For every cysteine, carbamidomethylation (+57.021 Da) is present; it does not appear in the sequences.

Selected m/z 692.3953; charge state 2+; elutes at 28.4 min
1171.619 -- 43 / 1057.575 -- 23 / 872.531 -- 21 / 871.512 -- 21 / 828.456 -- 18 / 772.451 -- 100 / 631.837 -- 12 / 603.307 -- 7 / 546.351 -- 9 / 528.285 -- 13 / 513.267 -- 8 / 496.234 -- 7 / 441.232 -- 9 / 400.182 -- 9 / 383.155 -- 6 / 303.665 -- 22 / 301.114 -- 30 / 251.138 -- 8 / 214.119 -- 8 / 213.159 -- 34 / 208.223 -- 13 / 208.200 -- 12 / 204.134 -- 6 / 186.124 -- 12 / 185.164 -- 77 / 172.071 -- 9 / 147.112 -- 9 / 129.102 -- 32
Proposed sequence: IVNGEVPETLKGK (prob. 99%)
PTMs: none
Monoisotopic mass: 1382.7769 Da
Precursor error: -0.6 ppm
Residues the ladder does not order: I1-V2, G4-E5, P7-E8, T9-K11
Fragment matches: 129.102 = y1-H2O, 147.112 = y1, 172.071 = internal NG, 185.164 = a2, 186.124 = y2-H2O, 204.134 = y2, 213.159 = b2, 214.119 = internal VN, 301.114 = internal NGE, 400.182 = internal VNGE, 441.232 = internal PETL, 496.234 = b5-NH3, 513.267 = b5, 546.351 = y5, 772.451 = y7, 871.512 = y8, 1057.575 = y10, 1171.619 = y11

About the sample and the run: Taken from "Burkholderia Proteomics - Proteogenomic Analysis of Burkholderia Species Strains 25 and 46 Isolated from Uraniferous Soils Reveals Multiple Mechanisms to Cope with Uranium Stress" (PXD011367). The sample material stems from Burkholderia sp. H5.7(2011). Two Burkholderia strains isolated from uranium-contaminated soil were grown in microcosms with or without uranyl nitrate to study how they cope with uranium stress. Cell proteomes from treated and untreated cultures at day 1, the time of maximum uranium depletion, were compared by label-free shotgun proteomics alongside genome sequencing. Sample details: strain: SRS-46; genome: SAMN08567954; material: cells; treatment: untreated (no uranium); dose: 0 µM uranium; time: 1 day; medium: 4 M medium with 0.04% yeast extract. Digestion protease: trypsin. Which instrument? Q Exactive.